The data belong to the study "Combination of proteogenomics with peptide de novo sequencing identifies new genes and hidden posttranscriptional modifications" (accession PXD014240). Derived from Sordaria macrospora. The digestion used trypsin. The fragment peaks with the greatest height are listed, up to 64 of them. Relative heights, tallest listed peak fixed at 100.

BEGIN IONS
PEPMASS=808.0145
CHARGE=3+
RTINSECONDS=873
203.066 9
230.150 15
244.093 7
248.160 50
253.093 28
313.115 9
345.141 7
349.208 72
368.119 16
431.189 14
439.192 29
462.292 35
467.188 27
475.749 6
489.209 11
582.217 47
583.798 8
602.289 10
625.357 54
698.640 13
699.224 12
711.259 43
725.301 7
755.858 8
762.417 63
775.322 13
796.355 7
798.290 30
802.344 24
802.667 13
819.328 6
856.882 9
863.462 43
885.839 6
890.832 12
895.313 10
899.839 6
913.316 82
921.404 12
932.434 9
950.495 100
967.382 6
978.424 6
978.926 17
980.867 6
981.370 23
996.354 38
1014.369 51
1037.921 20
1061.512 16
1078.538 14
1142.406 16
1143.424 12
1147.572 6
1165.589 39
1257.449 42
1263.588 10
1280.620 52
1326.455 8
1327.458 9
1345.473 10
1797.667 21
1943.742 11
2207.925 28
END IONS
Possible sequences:
1) VDDHDESDTQDSQSTHYITTK (99%)
Elemental formula: C98H148N28O44; Calculated mass: 2421.0204 Da; Intensity explained: 82%; Backbone bonds with an ion: 17 of 20; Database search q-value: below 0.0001; Protein: Uncharacterized protein (SMACR_07967, A0A8S8ZUM4); Residues: 13-33
Peak identities: 248.160 [y2+], 349.208 [y3+], 462.292 [y4+], 625.357 [y5+], 762.417 [y6+], 863.462 [y7+], 950.495 [y8+], 475.749 [y8++], 1078.538 [y9+], 1165.589 [y10+], 1280.620 [y11+], 978.424 [y17++], 2207.925 [y19+], 467.188 [b4+], 582.217 [b5+], 711.259 [b6+], 798.290 [b7+], 913.316 [b8+], 1014.369 [b9+], 1142.406 [b10+], 1257.449 [b11+], 1797.667 [b16+], 980.867 [b17++], 230.150 [y2-H2O+], 1061.512 [y9-NH3+], 1147.572 [y10-H2O+], 1263.588 [y11-NH3+], 895.313 [b8-H2O+], 996.354 [b9-H2O+], 1326.455 [b12-H2O+], 1327.458 [b12-NH3+], 890.832 [b16-NH3++], 439.192 [a4+], 802.344 [p-NH3+++], 203.066 [int SD], 244.093 [int QD], 253.093 [int DH], 345.141 [int DTQ], 368.119 [int DDH], 489.209 [int STHY]